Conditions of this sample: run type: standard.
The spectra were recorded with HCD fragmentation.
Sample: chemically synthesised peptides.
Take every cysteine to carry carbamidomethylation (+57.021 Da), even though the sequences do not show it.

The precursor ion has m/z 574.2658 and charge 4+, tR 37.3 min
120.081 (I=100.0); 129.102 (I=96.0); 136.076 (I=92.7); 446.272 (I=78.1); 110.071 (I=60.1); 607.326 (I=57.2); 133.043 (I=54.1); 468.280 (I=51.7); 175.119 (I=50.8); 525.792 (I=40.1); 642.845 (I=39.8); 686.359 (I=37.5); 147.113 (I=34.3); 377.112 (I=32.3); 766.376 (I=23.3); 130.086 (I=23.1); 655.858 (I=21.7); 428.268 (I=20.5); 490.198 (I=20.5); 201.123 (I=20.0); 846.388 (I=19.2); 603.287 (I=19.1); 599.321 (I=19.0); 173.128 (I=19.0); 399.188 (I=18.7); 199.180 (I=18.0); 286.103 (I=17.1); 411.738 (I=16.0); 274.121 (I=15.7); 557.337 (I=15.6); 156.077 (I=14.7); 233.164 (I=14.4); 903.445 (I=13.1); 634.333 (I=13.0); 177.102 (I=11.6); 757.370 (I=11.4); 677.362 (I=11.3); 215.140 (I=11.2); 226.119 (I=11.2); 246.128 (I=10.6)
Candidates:
1. TDCIICCSAYDLSGHLPRR | 0.99
Modified residues: only the fixed ones | Chemical formula: C94H152N30O31S3 | Error: -2.7 ppm | Matched intensity: 59% | Cleavages seen: 12 of 18 | Residues whose order the peaks leave open: T1-C3, S13-L16, P17-R18
Interpreted peaks:
175.119 y_1
428.268 y_3
411.738 y_7 2+
468.280 y_8 2+
525.792 y_9 2+
607.326 y_10 2+
642.845 y_11 2+
686.359 y_12 2+
766.376 y_13 2+
846.388 y_14 2+
377.112 b_3
490.198 b_4
603.287 b_5
634.333 y_11-NH3 2+
677.362 y_12-H2O 2+
757.370 y_13-H2O 2+
173.128 internal-LS-CO
201.123 internal-LS
246.128 internal-CI-CO
274.121 internal-CI
110.071 imm H
133.043 imm C(cam)
136.076 imm Y